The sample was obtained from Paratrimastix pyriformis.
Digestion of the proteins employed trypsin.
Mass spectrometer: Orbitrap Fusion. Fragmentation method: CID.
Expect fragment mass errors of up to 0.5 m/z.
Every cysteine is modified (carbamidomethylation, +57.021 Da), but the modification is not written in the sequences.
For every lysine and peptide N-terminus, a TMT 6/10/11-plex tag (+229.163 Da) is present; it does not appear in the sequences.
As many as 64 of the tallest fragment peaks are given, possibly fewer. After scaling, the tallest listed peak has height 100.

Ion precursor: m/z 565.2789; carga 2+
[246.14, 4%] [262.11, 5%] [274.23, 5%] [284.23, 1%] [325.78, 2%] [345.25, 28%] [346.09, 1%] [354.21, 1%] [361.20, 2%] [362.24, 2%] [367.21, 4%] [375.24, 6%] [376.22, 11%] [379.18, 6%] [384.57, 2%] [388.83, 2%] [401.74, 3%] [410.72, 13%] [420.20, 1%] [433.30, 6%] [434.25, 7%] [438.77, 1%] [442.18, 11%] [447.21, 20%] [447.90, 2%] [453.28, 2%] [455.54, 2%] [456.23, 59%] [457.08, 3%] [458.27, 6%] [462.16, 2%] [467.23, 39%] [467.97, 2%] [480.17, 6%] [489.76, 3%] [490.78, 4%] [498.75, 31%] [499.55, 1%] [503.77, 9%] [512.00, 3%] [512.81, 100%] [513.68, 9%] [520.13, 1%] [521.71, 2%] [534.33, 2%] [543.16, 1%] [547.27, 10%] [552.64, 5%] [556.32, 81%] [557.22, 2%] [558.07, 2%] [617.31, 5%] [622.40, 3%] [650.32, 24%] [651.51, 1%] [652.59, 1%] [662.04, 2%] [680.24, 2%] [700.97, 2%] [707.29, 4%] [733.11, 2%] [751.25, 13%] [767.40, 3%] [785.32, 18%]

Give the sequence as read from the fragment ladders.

For precursor m/z 565.2789 and charge 2+: neutral mass 1128.543 Da.

The y ions, taken from the C-terminus, build up from water plus a proton (19.018):
y? 379.18: +360.16 = unidentified residues
y? 480.17: +100.99 = T
y? 617.31: +137.14 = H
y? 785.32: +168.01 = a mass that would fit A + P
What remains between the final y ion and the whole peptide (MH+)? 344.23 = D with the terminal +229.16

We read the b series from the N-terminus, starting from a proton (1.007):
b1 345.25: +344.24 = D with the terminal +229.16
b2 442.18: +96.93 = P
b4 650.32: +208.14 = a mass that would fit A + H
b5 751.25: +100.93 = T
What is left from the last b ion to MH+ less water: 360.29 = unidentified residues

Given the precursor mass, the b ion at 442.18 and the y ion at 617.31 break bonds that are 71.07 apart: A

Together the steps give DPAHT{360.16}, with each open stretch written as its mass.

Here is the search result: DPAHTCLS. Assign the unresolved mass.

C[Carbamidomethyl]LS accounts for the 360.16 gap (calc. 360.147).
Peptide mass: 1128.544 Da (calculated).

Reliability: very high
Peak annotations: 512.81 = b7(2+), 556.32 = precursor-18(2+), 456.23 = b6(2+), 345.25 = b1, 650.32 = b4, 785.32 = y7, 751.25 = b5, 442.18 = b2, 376.22 = b5(2+), 379.18 = y3, 480.17 = y4, 617.31 = y5, 767.40 = y7-18, 361.20 = y3-18, 651.51 = b4 iso1